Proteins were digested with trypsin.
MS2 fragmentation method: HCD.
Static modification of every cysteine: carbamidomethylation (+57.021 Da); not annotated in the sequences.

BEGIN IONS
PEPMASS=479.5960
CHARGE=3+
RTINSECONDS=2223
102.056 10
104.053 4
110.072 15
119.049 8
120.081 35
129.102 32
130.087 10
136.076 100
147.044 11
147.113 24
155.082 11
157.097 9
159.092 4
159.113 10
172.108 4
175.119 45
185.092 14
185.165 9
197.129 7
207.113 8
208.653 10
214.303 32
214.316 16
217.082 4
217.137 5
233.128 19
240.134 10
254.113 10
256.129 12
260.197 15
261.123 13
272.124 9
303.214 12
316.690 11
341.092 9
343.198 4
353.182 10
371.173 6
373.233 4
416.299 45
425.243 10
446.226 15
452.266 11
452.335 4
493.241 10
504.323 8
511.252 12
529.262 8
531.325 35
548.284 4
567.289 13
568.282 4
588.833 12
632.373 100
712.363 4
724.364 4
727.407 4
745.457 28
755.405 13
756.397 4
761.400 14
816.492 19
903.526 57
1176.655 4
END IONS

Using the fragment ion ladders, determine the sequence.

Charge 3+ and m/z 479.5960 put the neutral mass of the precursor at 1435.766 Da.

Beginning at water plus a proton (19.018), read the y ions from the C-terminus:
y1 175.119: +156.101 = R
y2 303.214: +128.095 = K
y3 416.299: +113.085 = L/I
y4 531.325: +115.026 = D
y5 632.373: +101.048 = T
y6 745.457: +113.084 = L/I
y7 816.492: +71.035 = A
y8 903.526: +87.034 = S
y 1176.655: +273.129 = a gap, perhaps C(+57.02) + L/I, or S + W
Whole peptide (MH+) minus the last y ion: 260.12 = a gap, perhaps L/I + M(+15.99), or P + Y

Putting the steps together: [260.12][273.129]SALTDLKR. This is not a full sequence. Each L may be isoleucine.

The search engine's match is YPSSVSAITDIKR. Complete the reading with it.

- YP: calculated 260.116, observed 260.12
- SSV: calculated 273.132, observed 273.129
Peptide mass: 1435.767 Da (calculated).

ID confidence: very high, 99%
Peaks accounted for: 175.12: y1+; 303.21: y2+; 416.30: y3+; 208.65: y3++; 531.33: y4+; 632.37: y5+; 316.69: y5++; 745.46: y6+; 373.23: y6++; 816.49: y7+; 903.53: y8+; 452.27: y8++; 1176.66: y11+; 588.83: y11++; 425.24: y12+++; 261.12: b2+; 233.13: a2+; 157.10: internal PS-CO; 185.09: internal PS; 217.08: internal TD; 254.11: internal PSS-H2O; 272.12: internal PSS; 529.26: internal PSSVSA; 136.08: imm Y